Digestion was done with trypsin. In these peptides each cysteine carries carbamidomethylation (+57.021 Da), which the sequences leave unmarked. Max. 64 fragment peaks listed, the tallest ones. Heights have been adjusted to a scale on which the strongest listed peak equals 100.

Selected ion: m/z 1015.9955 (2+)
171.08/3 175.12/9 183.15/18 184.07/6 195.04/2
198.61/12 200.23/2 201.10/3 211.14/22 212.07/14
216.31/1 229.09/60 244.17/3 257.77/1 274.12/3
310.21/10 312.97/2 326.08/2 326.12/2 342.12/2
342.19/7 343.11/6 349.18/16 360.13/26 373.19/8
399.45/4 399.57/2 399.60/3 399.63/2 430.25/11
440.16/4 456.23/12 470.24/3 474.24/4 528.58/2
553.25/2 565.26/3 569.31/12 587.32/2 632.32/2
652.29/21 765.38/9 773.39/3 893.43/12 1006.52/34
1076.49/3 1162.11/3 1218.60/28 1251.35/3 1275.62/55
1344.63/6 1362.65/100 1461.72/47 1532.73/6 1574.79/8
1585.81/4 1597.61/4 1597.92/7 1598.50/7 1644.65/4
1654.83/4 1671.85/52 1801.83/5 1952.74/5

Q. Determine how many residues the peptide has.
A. It has 19 residues.

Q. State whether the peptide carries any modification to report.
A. No, nothing to report.

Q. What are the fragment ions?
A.
175.12 y1
349.18 y3
565.26 y5
652.29 y6
765.38 y7
893.43 y8
1006.52 y9
1218.60 y11
1275.62 y12
1362.65 y13
1461.72 y14
1574.79 y15
1671.85 y16
229.09 b2
360.13 b3
1344.63 y13-H2O
1654.83 y16-NH3
212.07 b2-NH3
342.12 b3-H2O
343.11 b3-NH3
440.16 b4-NH3
553.25 b5-NH3
201.10 a2
183.15 int. PI-CO
211.14 int. PI
310.21 int. PIV
342.19 int. MPI
456.23 int. NMPI

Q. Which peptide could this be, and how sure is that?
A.
1. NNMPIVSGPDIQISTDSSR (confident, 99%)

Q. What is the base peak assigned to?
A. m/z: 1362.65 | Ion: y13 | Description: the last 13 residues (SGPDIQISTDSSR), charge 1+

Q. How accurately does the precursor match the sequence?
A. The deviation from the calculated m/z of 1015.9942 is +1.3 ppm.